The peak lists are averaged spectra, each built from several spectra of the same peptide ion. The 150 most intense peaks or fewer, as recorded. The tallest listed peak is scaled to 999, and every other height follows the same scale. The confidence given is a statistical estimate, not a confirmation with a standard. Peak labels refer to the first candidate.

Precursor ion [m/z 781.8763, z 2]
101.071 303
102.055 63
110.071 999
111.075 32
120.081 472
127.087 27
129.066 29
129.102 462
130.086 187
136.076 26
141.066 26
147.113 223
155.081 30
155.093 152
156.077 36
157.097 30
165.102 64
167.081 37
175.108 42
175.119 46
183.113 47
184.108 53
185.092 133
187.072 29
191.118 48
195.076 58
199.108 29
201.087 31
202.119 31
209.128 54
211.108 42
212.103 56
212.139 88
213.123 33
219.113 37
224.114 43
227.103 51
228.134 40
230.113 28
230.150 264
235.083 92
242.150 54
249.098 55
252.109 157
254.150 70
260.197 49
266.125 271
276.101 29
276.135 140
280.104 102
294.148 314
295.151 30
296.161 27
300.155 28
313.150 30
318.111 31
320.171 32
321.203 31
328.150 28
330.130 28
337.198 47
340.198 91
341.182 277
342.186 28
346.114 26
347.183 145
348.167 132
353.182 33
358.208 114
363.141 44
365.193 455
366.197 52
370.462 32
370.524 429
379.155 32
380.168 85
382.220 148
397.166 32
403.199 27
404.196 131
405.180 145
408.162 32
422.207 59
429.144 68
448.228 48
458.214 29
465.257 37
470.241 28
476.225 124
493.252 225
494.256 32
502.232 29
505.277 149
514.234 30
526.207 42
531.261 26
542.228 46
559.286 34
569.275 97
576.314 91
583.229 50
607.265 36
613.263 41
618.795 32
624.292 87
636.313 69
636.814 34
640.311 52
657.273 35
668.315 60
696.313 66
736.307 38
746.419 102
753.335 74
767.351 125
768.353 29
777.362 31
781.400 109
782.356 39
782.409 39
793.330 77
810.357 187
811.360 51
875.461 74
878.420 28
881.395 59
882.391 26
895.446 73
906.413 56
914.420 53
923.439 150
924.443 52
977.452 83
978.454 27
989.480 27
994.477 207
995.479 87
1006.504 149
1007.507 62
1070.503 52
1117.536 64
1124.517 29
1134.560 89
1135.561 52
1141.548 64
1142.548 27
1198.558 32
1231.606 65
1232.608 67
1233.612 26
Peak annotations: 147.113 is y(1), 294.148 is y(2), 422.207 is y(3), 569.275 is y(4), 640.311 is y(5), 1070.503 is y(9), 1198.558 is y(10), 668.315 is y(11)++, 228.134 is b(2), 365.193 is b(3), 493.252 is b(4), 624.292 is b(5), 753.335 is b(6), 810.357 is b(7), 923.439 is b(8), 994.477 is b(9), 1141.548 is b(10), 129.102 is y(1)-H2O, 130.086 is y(1)-NH3, 230.150 is y(2)-CH4SO, 276.135 is y(2)-H2O, 358.208 is y(3)-CH4SO, 404.196 is y(3)-H2O, 405.180 is y(3)-NH3, 505.277 is y(4)-CH4SO, 576.314 is y(5)-CH4SO, 746.419 is y(7)-CH4SO, 875.461 is y(8)-CH4SO, 1006.504 is y(9)-CH4SO, 1134.560 is y(10)-CH4SO, 636.313 is y(11)-CH4SO++, 211.108 is b(2)-NH3, 347.183 is b(3)-H2O, 348.167 is b(3)-NH3, 476.225 is b(4)-NH3, 607.265 is b(5)-NH3, 736.307 is b(6)-NH3, 793.330 is b(7)-NH3, 397.166 is b(7)-NH3++, 906.413 is b(8)-NH3, 977.452 is b(9)-NH3, 1124.517 is b(10)-NH3, 337.198 is a(3), 465.257 is a(4), 782.356 is a(7), 895.446 is a(8), 187.072 is internal-EG, 191.118 is internal-AF-CO, 219.113 is internal-AF, 224.114 is internal-NH-CO, 242.150 is internal-GLA, 252.109 is internal-NH, 266.125 is internal-HQ, 276.101 is internal-QM[+15.9949], 300.155 is internal-EGL, 318.111 is internal-MEG, 380.168 is internal-NHQ, 526.207 is internal-HQME, 101.071 is immonium Q, 102.055 is immonium E, 110.071 is immonium H, 120.081 is immonium F, 111.075 is immonium H M+1, 295.151 is y(2) M+1, 366.197 is b(3) M+1, 494.256 is b(4) M+1, 636.814 is y(11)-CH4SO++ M+1, 811.360 is b(7) M+1, 924.443 is b(8) M+1, 978.454 is b(9)-NH3 M+1, 995.479 is b(9) M+1, 1007.507 is y(9)-CH4SO M+1, 1135.561 is y(10)-CH4SO M+1, 1142.548 is b(10) M+1
Likeliest peptide: LNHQMEGLAFQM[+15.9949]K
Chance of being right: 99%
Other possibilities: none close
Formula: C67H107N19O20S2 | Monoisotopic mass: 1561.7381 Da | Intensity explained: 67% | Species: Mus musculus | Residues whose order the peaks leave open: L1-N2

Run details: The biological source of the sample is Mus musculus. MS2 fragmentation method: HCD.